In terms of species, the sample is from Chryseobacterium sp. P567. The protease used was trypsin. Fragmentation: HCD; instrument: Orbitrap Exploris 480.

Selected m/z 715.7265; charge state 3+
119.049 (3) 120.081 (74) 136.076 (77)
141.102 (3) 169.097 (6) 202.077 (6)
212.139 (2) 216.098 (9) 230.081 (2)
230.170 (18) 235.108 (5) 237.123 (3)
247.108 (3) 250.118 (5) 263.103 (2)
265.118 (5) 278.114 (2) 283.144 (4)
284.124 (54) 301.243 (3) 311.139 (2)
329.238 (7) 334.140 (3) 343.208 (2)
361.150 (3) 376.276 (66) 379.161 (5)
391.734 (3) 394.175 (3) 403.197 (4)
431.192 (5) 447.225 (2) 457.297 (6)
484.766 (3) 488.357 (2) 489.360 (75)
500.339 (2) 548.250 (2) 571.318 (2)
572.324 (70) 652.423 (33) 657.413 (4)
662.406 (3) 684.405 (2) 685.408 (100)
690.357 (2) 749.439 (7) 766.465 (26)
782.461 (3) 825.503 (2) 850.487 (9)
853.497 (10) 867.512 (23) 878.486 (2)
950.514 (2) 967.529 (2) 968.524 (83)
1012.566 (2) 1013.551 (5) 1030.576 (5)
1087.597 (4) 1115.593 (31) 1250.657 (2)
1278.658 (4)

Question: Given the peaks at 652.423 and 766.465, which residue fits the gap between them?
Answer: Spacing 114.042 -> asparagine (N), residue mass 114.043.

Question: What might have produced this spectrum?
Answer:
1) [TMT6plex]-VQDLPADFYTNYLK[TMT6plex] | 99%

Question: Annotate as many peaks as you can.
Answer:
120.081	imm F
136.076	imm Y
141.102	internal PA-CO
169.097	internal PA
216.098	internal TN
230.170	whole tag
235.108	internal DF-CO
237.123	internal YT-CO
247.108	internal YT-H2O
250.118	internal NY-CO
263.103	internal DF
265.118	internal YT
278.114	internal NY
283.144	internal FY-CO
284.124	internal PAD
301.243	a1+
311.139	internal FY
329.238	b1+
334.140	internal ADF
361.150	internal YTN-H2O
376.276	y1+
379.161	internal YTN
431.192	internal PADF
457.297	b2+
489.360	y2+
572.324	b3+
652.423	y3+
657.413	a4+
685.408	b4+
749.439	y4-NH3+
766.465	y4+
782.461	b5+
825.503	a6+
850.487	y5-NH3+
853.497	b6+
867.512	y5+
950.514	b7-H2O+
968.524	b7+
1012.566	y6-H2O+
1013.551	y6-NH3+
1030.576	y6+
1087.597	a8+
1115.593	b8+
1250.657	a9+
1278.658	b9+

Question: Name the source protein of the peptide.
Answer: Insulinase family protein (EU348_15440, A0A411DQ42, Chryseobacterium indologenes), residues 399 to 412.

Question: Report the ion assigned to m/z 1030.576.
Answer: Identity of m/z 1030.576: y6+ - the last 6 residues (YTNYLK), charge 1+.

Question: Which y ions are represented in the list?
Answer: y1, y2, y3, y4, y5 and y6.